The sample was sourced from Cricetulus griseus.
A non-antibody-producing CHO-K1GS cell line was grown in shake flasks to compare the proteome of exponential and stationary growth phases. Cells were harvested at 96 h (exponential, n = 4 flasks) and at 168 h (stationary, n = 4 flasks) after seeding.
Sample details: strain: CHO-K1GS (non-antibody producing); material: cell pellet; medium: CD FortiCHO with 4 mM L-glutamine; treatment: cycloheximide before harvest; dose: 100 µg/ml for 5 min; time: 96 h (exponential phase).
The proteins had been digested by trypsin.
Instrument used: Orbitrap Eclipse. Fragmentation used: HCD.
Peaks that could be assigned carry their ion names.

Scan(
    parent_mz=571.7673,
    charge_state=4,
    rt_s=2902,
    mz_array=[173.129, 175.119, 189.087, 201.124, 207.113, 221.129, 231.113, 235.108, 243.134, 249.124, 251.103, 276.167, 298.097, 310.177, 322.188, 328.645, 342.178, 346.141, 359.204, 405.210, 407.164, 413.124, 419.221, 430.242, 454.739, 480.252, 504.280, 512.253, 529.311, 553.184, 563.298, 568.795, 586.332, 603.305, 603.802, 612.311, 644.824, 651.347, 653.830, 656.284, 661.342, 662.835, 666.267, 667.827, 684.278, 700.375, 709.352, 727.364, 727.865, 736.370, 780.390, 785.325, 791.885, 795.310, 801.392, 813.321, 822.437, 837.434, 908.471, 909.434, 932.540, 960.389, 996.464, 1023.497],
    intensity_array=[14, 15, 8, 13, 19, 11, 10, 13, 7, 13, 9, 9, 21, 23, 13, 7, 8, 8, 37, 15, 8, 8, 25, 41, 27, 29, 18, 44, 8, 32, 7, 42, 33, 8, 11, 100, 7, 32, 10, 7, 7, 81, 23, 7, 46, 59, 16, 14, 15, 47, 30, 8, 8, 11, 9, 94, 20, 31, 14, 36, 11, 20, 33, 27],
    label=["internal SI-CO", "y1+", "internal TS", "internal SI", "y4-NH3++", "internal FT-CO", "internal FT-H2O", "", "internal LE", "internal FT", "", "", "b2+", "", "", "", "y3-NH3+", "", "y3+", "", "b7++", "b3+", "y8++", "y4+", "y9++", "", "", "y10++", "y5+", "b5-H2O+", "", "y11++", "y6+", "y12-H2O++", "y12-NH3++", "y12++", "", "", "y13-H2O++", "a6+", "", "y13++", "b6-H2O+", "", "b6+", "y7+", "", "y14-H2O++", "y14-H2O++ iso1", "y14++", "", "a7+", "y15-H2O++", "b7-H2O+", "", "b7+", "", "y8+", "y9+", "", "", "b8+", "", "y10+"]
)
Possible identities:
#1 C[+57.0215]HDGTLEFTSIDAHNGVAPSR (confidence 99%)
PTMs: carbamidomethylation on C1 | Molecular formula: C95H146N30O34S | Calculated monoisotopic mass: 2283.0338 Da | Error: +2.7 ppm | Cleavages seen: 16 of 20 | Protein match: Serine/threonine-protein kinase VRK1 (Vrk1, A0A8C2M2U9) | Residues: 220-240 | Organism: Cricetulus griseus | Neutral mass: 2283.040 Da | Residues whose order the peaks leave open: C1-H2, G4-L6, P19-S20